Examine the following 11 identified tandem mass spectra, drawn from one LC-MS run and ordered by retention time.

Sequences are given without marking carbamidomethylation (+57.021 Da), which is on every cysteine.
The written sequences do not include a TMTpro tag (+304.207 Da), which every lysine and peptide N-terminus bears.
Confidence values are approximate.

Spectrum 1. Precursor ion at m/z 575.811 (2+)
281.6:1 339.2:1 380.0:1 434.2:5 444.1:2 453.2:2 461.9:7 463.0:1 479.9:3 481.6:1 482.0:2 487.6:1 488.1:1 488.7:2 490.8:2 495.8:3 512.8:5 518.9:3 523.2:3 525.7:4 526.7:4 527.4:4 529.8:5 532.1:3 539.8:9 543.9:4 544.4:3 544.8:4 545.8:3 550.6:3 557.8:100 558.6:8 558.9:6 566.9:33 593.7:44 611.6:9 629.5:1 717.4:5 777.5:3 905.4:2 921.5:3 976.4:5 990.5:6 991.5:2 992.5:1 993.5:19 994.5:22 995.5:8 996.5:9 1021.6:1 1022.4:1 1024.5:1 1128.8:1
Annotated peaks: y6 = 717.4 | b1 +E = 434.2 | b4 +QSQ = 777.5 | b6 +QA = 976.4 | b2-H2O = 544.4 | precursor-H2O 2+ = 566.9
Proposed peptide: EQSQQAR, probability 0.85
Monoisotopic mass: 1149.6063 Da; Taxon: Streptomyces formicae

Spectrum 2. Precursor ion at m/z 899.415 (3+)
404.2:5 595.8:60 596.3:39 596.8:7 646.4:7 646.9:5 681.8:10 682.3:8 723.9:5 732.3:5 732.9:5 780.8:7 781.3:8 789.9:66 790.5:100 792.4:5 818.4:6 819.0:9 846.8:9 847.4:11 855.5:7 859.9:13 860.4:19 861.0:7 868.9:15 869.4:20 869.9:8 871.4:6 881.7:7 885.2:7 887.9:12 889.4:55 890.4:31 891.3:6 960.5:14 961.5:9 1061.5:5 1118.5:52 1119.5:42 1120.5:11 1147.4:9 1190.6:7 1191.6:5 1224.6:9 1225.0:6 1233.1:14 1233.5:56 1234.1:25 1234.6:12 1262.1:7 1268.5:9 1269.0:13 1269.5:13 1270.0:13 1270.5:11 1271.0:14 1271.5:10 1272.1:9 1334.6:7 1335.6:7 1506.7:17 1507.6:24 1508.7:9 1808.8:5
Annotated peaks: y4 = 404.2 | y8 = 792.4 | y9 +P = 889.4 | y10 +A = 960.5 | y11 +T = 1061.5 | y12 +G = 1118.5 | y13 +D = 1233.5 | y14 +T = 1334.6 | y16 +TA = 1506.7 | b9 = 1190.6 | b9 2+ = 595.8 | b10 2+ +T = 646.4 | b11 2+ +A = 681.8 | b12 2+ +T = 732.3 | b13 2+ +D = 789.9 | b14 2+ +G = 818.4 | b15 2+ +T = 869.4 | b21 2+ = 1147.4 | b23 2+ +GD = 1233.1 | b24 2+ +G = 1262.1 | y9-H2O = 871.4 | b13-H2O 2+ = 780.8 | b15-H2O 2+ = 859.9 | y9 13C = 890.4 | y10 13C = 961.5 | y12 13C = 1119.5 | b9 13C = 1191.6
Proposed peptide: GRDENAAGDTATDGTAPGTTEGDGR, probability 0.99
Monoisotopic mass: 2695.2242 Da; Taxon: Streptomyces formicae

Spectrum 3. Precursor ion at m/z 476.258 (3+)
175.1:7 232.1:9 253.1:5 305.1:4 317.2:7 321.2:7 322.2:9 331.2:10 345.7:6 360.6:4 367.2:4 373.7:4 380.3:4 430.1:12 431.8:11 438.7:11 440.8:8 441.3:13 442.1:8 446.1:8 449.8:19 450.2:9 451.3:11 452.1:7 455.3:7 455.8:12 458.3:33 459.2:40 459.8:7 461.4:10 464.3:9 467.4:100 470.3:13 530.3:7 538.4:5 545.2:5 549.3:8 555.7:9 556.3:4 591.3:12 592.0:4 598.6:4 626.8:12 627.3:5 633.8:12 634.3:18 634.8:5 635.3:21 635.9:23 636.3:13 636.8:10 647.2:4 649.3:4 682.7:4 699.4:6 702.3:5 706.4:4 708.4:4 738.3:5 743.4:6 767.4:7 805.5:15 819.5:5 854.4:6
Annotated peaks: y1 +R = 175.1 | y3 +AA = 317.2 | y4 +E = 446.1 | y5 +V = 545.2 | y6 +Y = 708.4 | b6 2+ = 555.7 | b7 2+ +A = 591.3 | b8 2+ +A = 626.8 | b3-NH3 = 702.3 | precursor-H2O 3+ = 470.3
Proposed peptide: EREYVEAAR, probability 0.90
Monoisotopic mass: 1425.7537 Da

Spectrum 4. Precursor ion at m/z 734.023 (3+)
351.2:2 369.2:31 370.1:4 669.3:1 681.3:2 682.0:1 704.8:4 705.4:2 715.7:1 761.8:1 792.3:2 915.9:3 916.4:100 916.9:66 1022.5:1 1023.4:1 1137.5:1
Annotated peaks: y3 +PPR = 369.2 | y7 = 792.3 | b3 +CGF = 669.3 | b7 = 1022.5 | b8 +D = 1137.5 | b10 2+ +RD = 704.8 | b14 2+ = 916.4 | y3 13C = 370.1
Proposed peptide: CGFPAGQDRDNPPDPPR, probability 0.90
Monoisotopic mass: 2199.0452 Da; Taxon: Streptomyces formicae

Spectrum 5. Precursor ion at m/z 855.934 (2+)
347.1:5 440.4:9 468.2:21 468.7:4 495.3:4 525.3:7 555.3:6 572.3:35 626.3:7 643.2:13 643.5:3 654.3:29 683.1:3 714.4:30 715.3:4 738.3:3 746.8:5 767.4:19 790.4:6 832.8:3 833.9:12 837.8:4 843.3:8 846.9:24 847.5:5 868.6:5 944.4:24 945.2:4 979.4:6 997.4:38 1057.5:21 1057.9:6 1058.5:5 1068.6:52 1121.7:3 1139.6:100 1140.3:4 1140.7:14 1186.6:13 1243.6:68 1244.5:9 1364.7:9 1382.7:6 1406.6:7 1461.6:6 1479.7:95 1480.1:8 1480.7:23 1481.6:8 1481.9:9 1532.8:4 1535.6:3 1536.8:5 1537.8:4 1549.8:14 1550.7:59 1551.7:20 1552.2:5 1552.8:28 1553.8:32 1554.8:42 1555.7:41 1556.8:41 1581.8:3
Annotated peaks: y3 +DGR = 347.1 | y5 +PQ = 572.3 | y6 +A = 643.2 | y7 +A = 714.4 | y8 +E = 843.3 | y9 +T = 944.4 | y10 +L = 1057.5 | y11 +E = 1186.6 | y12 +G = 1243.6 | b1 +Y = 468.2 | b2 +G = 525.3 | b3 +E = 654.3 | b4 +L = 767.4 | b5 +T = 868.6 | b6 +E = 997.4 | b7 +A = 1068.6 | b8 +A = 1139.6 | b10 +PQ = 1364.7 | b11 +D = 1479.7 | b12 +G = 1536.8 | y5-NH3 = 555.3 | b6-H2O = 979.4 | b8-H2O = 1121.7 | b11-H2O = 1461.6 | a1 = 440.4 | precursor-H2O 2+ = 846.9 | y7 13C = 715.3 | y12 13C = 1244.5 | b12 13C = 1537.8
Proposed peptide: YGELTEAAPQDGR, probability 0.99
Monoisotopic mass: 1709.8545 Da; Taxon: Streptomyces formicae

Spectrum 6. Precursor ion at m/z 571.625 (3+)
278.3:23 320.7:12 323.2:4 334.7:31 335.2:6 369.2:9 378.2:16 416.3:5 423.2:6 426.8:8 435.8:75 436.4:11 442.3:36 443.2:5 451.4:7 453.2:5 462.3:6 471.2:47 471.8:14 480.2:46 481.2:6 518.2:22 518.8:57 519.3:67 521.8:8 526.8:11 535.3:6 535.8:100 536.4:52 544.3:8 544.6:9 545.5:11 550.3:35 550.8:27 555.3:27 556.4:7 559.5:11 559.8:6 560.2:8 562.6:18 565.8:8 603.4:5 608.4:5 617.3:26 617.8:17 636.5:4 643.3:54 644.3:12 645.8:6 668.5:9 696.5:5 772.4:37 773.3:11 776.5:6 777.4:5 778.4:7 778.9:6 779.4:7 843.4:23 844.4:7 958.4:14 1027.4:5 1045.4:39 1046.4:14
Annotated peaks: y3 +TM[Oxidation]R = 423.2 | y4 +G = 480.2 | y5 +Y = 643.3 | y6 +E = 772.4 | y7 +A = 843.4 | y8 +D = 958.4 | y9 +S = 1045.4 | y11 2+ +LL = 636.5 | b1 +H = 442.3 | b2 +L = 555.3 | b2 2+ = 278.3 | b3 +L = 668.5 | b3 2+ = 334.7 | b5 2+ +SD = 435.8 | b6 2+ +A = 471.2 | b7 2+ +E = 535.8 | b8 2+ +Y = 617.3 | b9 2+ +G = 645.8 | b10 2+ +T = 696.5 | y9-H2O = 1027.4 | b7-H2O 2+ = 526.8 | b8-H2O 2+ = 608.4 | b4 2+ or y6-NH3 2+ = 378.2 | b1 13C = 443.2 | y4 13C = 481.2 | b2 13C = 556.4 | y5 13C = 644.3 | y6 13C = 773.3 | y7 13C = 844.4 | y9 13C = 1046.4
Proposed peptide: HLLSDAEYGTM[Oxidation]R, probability 0.99
Monoisotopic mass: 1711.8524 Da; Taxon: Streptomyces formicae

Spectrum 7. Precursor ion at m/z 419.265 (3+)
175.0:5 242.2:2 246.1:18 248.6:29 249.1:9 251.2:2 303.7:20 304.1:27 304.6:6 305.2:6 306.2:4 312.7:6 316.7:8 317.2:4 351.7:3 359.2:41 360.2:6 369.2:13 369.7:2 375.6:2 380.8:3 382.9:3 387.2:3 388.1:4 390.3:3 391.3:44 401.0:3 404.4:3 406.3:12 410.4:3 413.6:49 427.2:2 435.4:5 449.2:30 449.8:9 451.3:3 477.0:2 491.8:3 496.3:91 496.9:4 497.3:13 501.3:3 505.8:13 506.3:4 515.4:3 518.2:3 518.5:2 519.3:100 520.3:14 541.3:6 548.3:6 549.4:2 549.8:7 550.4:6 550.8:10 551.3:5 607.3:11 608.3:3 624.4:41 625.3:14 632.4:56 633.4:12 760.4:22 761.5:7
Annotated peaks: y1 +R = 175.0 | y2 +A = 246.1 | y3 +I = 359.2 | y4 +H = 496.3 | y4 2+ = 248.6 | y5 +Q = 624.4 | y5 2+ = 312.7 | y6 2+ +I = 369.2 | b1 +T = 406.3 | b2 +L = 519.3 | b3 +I = 632.4 | b3 2+ = 316.7 | b4 +Q = 760.4 | b5 2+ +H = 449.2 | b6 2+ +I = 505.8 | b7 2+ +A = 541.3 | y5-NH3 = 607.3 | b2-H2O = 501.3 | precursor-H2O 3+ = 413.6 | y3 13C = 360.2 | b2 13C = 520.3 | y5-NH3 13C = 608.3 | y5 13C = 625.3 | b3 13C = 633.4 | b4 13C = 761.5
Proposed peptide: TLIQHIAR, probability 0.99
Monoisotopic mass: 1254.7733 Da; Taxon: Streptomyces formicae

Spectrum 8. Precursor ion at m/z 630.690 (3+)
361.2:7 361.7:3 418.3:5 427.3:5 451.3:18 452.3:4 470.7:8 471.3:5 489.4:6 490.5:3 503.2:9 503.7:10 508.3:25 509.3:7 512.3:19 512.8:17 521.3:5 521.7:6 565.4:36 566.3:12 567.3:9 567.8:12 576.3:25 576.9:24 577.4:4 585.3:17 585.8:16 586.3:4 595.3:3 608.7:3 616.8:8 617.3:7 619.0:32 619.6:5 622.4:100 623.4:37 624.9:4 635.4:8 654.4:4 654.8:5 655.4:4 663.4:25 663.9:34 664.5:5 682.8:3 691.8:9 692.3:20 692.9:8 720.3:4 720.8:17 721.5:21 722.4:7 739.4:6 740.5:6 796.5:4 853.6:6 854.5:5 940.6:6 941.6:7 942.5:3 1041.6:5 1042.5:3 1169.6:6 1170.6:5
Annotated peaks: y1 +K = 451.3 | y2 +G = 508.3 | y3 +G = 565.4 | y4 +G = 622.4 | y5 +V = 721.5 | b1 +L = 418.3 | b2 +A = 489.4 | b4 +SY = 739.4 | b5 +G = 796.5 | b6 +G = 853.6 | b7 +S = 940.6 | b7 2+ = 470.7 | b8 +T = 1041.6 | b8 2+ = 521.3 | b9 +Q = 1169.6 | b9 2+ = 585.3 | b11 2+ +VG = 663.4 | b12 2+ +G = 691.8 | b13 2+ +G = 720.8 | b8-H2O 2+ = 512.3 | b11-H2O 2+ = 654.4 | y1 13C = 452.3 | y2 13C = 509.3 | y3 13C = 566.3 | y4 13C = 623.4 | y5 13C = 722.4 | b8 13C = 1042.5 | b9 13C = 1170.6
Proposed peptide: LASYGGSTQVGGGK, probability 0.99
Monoisotopic mass: 1889.0504 Da; Taxon: Streptomyces formicae

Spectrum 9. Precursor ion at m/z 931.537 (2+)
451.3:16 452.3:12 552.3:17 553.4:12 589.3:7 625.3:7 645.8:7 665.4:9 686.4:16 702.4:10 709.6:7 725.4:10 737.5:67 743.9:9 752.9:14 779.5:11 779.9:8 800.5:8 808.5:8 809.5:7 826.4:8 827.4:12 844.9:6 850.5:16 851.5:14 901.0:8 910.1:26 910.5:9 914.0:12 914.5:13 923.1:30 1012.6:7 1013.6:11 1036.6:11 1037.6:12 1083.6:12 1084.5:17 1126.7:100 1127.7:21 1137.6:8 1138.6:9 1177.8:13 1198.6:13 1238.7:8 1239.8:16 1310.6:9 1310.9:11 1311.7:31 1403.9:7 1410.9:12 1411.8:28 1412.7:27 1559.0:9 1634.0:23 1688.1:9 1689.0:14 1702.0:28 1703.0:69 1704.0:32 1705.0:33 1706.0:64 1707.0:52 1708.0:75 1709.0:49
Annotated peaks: y1 +K = 451.3 | y2 +T = 552.3 | y3 +L = 665.4 | y4 +N = 779.5 | y5 +A = 850.5 | y6 +W = 1036.6 | y7 +T = 1137.6 | y8 +T = 1238.7 | y10 +TA = 1410.9 | b4 = 725.4 | b5 +T = 826.4 | b6 +W = 1012.6 | b7 +A = 1083.6 | b9 +NL = 1310.9 | b10 +T = 1411.8 | b5-H2O = 808.5 | b10 13C = 1412.7
Proposed peptide: FTATTWANLTK, probability 0.90
Monoisotopic mass: 1861.0595 Da; Taxon: Streptomyces formicae

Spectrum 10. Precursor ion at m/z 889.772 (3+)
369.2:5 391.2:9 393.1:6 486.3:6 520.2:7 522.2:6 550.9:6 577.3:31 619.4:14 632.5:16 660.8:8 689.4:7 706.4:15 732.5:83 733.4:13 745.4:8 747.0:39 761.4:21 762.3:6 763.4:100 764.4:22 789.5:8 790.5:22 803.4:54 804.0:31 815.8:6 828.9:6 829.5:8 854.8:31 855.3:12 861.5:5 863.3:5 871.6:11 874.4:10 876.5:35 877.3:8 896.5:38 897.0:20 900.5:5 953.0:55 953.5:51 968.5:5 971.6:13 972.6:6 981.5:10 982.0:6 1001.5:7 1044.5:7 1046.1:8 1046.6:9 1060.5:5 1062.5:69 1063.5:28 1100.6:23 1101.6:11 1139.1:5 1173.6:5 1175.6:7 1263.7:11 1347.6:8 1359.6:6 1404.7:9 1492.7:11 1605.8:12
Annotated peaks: y3 +TDR = 391.2 | y4 +E = 520.2 | y5 +G = 577.3 | y6 +E = 706.4 | y7 +G = 763.4 | y8 +L = 876.5 | y9 +W = 1062.5 | y10 +I = 1175.6 | y12 +GD = 1347.6 | y13 +G = 1404.7 | y18 2+ = 968.5 | y20 2+ +AL = 1060.5 | b3 +GWA = 619.4 | b4 +L = 732.5 | b5 +P = 829.5 | b6 +A = 900.5 | b7 +A = 971.6 | b7 2+ = 486.3 | b8 +E = 1100.6 | b8 2+ = 550.9 | b9 +Y = 1263.7 | b9 2+ = 632.5 | b10 2+ +G = 660.8 | b12 +GD = 1492.7 | b12 2+ = 747.0 | b13 +I = 1605.8 | b13 2+ = 803.4 | b14 2+ +W = 896.5 | b15 2+ +L = 953.0 | b16 2+ +G = 981.5 | b17 2+ +E = 1046.1 | b19 2+ +GE = 1139.1 | y7-H2O = 745.4 | y9-H2O = 1044.5 | b11-H2O = 1359.6 | b4 13C = 733.4 | y7 13C = 764.4 | y8 13C = 877.3 | y9 13C = 1063.5 | b8 13C = 1101.6
Proposed peptide: GWALPAAEYGGDIWLGEGETDR, probability 0.99
Monoisotopic mass: 2666.2937 Da; Taxon: Streptomyces formicae

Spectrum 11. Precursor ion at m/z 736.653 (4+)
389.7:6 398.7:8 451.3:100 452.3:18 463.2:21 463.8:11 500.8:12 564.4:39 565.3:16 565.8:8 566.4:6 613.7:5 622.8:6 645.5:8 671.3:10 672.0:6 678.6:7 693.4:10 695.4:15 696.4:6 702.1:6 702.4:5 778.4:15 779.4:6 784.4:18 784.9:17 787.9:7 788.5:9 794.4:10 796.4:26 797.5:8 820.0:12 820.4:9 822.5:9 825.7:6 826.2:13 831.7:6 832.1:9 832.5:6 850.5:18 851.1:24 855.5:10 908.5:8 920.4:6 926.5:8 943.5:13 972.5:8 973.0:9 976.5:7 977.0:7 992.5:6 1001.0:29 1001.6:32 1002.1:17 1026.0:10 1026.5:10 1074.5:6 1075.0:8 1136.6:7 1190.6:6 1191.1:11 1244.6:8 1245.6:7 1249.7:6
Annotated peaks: y1 +K = 451.3 | y2 +I = 564.4 | y3 +E = 693.4 | y4 +E = 822.5 | y13 2+ = 850.5 | y15 2+ +ED = 973.0 | y16 2+ +G = 1001.6 | y17 2+ +F = 1075.0 | b2 +NF = 566.4 | b3 +E = 695.4 | b4 +T = 796.4 | b5 +F = 943.5 | b8 +GED = 1244.6 | b11 2+ +PLL = 784.4 | b12 2+ +A = 820.0 | b13 2+ +A = 855.5 | b15 2+ +EL = 976.5 | b16 2+ +V = 1026.0 | b19 2+ +AEE = 1190.6 | b4-H2O = 778.4 | b5-NH3 = 926.5 | y1 13C = 452.3 | y2 13C = 565.3 | b3 13C = 696.4 | b4 13C = 797.5 | b8 13C = 1245.6
Proposed peptide: NFETFGEDPLLAAELVAEEIK, probability 0.99
Monoisotopic mass: 2942.5774 Da; Taxon: Streptomyces formicae

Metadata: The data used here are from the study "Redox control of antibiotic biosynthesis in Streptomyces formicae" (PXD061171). Sample source (organism): Streptomyces formicae. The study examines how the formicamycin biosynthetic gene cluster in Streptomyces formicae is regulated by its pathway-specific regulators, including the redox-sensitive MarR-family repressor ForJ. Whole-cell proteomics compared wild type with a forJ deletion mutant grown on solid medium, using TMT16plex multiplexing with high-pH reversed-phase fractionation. Recorded for this sample: material: whole-cell biomass; medium: SFM agar; time: 5 days growth. Digest: trypsin. How were the spectra acquired? On Orbitrap Eclipse, using CID. Fragment masses are of low resolution, good to about 0.5 m/z.